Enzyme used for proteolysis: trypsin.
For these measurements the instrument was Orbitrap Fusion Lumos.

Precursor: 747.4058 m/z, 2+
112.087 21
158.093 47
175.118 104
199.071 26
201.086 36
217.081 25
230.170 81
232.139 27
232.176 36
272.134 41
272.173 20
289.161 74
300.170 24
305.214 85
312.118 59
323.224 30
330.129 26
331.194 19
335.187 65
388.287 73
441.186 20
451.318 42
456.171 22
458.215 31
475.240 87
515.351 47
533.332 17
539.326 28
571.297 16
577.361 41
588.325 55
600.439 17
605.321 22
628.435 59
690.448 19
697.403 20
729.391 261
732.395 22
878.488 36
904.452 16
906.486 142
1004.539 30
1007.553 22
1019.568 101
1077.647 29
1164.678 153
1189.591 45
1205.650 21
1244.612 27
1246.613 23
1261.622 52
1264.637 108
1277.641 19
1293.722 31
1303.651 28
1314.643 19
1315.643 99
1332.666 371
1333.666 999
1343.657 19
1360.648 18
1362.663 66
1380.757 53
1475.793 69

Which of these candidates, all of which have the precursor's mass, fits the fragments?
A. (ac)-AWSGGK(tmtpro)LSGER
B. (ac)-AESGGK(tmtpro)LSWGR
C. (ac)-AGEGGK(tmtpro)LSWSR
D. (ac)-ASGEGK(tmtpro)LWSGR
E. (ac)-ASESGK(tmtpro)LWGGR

Candidate E, (ac)-ASESGK(tmtpro)LWGGR. Matched b and y ion counts: 2 for A, 5 for B, 2 for C, 6 for D and 15 for E.

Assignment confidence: 99%
Peak annotations: {"175.118": "y1", "232.139": "y2", "289.161": "y3", "475.240": "y4", "588.325": "y5", "1077.647": "y7", "539.326": "y7 2+", "1164.678": "y8", "1293.722": "y9", "1380.757": "y10", "201.086": "b2", "330.129": "b3", "906.486": "b6", "1019.568": "b7", "1205.650": "b8", "158.093": "y1-NH3", "272.134": "y3-NH3", "458.215": "y4-NH3", "571.297": "y5-NH3", "312.118": "b3-H2O", "456.171": "b5-H2O", "878.488": "a6", "577.361": "int SGK(tmtpro)", "690.448": "int SGK(tmtpro)L", "112.087": "immonium R-NH3", "305.214": "tag ion"}